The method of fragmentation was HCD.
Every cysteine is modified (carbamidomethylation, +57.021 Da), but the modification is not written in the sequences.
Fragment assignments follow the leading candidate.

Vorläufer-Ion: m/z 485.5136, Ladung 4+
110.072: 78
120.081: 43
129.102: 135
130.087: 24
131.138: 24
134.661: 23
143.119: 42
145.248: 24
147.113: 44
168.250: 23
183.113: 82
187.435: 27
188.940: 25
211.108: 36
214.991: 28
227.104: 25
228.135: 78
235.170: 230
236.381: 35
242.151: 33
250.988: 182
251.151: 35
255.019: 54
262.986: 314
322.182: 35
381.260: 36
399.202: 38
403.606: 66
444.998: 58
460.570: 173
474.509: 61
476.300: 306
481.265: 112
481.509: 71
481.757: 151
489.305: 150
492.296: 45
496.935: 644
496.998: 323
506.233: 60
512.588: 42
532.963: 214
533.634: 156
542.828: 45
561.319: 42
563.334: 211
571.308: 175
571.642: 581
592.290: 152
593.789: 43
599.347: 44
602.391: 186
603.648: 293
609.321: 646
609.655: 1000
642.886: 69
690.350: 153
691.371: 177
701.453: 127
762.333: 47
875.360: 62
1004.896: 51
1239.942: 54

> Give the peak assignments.
- 110.072: imm(H)
- 129.102: y1-H2O
- 130.087: y1-NH3
- 147.113: y1
- 211.108: b2-NH3
- 228.135: b2
- 242.151: int(GAL)
- 476.300: y9 2+
- 481.265: precursor-NH3 4+
- 489.305: y5
- 532.963: y14 3+
- 571.308: y15 3+
- 602.391: y6
- 609.321: y16 3+
- 609.655: y16 3+ iso1
- 691.371: y12 2+
- 701.453: y7

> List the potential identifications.
LNDSKWEDIHVITGALK (99%)

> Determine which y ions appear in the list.
y1, y5, y6, y7, y9, y12, y14, y15 and y16.

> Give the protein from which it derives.
Rho GTPase-activating protein 12 (ARHGAP12, Q8IWW6), residues 715 to 731.